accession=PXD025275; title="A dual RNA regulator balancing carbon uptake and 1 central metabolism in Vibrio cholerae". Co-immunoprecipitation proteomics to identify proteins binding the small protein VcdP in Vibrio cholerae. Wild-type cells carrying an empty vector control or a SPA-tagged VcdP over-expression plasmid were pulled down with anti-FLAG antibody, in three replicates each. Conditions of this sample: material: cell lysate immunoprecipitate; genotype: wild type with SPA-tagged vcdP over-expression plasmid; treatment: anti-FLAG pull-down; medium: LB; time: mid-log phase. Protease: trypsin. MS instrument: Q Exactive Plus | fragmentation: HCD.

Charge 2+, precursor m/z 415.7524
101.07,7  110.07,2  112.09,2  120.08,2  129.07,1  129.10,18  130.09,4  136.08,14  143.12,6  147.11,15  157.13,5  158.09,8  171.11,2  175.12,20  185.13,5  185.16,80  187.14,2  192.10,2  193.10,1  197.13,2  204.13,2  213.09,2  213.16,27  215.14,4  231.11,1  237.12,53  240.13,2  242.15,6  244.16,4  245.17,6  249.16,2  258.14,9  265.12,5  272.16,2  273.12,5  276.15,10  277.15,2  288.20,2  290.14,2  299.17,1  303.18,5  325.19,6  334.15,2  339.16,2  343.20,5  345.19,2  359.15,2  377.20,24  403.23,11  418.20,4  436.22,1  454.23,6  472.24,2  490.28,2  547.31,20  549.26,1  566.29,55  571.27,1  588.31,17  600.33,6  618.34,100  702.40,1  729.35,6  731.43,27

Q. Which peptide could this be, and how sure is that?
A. {"VLAGITEK": "firm"}

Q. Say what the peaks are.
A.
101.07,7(int(AG-CO))  110.07,2(?)  112.09,2(?)  120.08,2(?)  129.07,1(int(AG))  129.10,18(y1-H2O)  130.09,4(y1-NH3)  136.08,14(?)  143.12,6(int(GI-CO))  147.11,15(y1)  157.13,5(int(LA-CO))  158.09,8(?)  171.11,2(int(GI))  175.12,20(?)  185.13,5(int(LA))  185.16,80(a2)  187.14,2(int(IT-CO))  192.10,2(?)  193.10,1(?)  197.13,2(int(IT-H2O))  204.13,2(?)  213.09,2(?)  213.16,27(b2)  215.14,4(int(IT))  231.11,1(?)  237.12,53(?)  240.13,2(?)  242.15,6(int(LAG))  244.16,4(?)  245.17,6(?)  249.16,2(?)  258.14,9(y2-H2O)  265.12,5(?)  272.16,2(int(GIT))  273.12,5(?)  276.15,10(y2)  277.15,2(?)  288.20,2(?)  290.14,2(?)  299.17,1(?)  303.18,5(?)  325.19,6(?)  334.15,2(?)  339.16,2(?)  343.20,5(int(AGIT))  345.19,2(?)  359.15,2(?)  377.20,24(y3)  403.23,11(?)  418.20,4(?)  436.22,1(?)  454.23,6(?)  472.24,2(?)  490.28,2(y4)  547.31,20(y5)  549.26,1(?)  566.29,55(?)  571.27,1(?)  588.31,17(?)  600.33,6(y6-H2O)  618.34,100(y6)  702.40,1(?)  729.35,6(?)  731.43,27(y7)

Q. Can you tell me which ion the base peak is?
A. The peak at m/z 618.34 belongs to y6, i.e. the last 6 residues (AGITEK), charge 1+.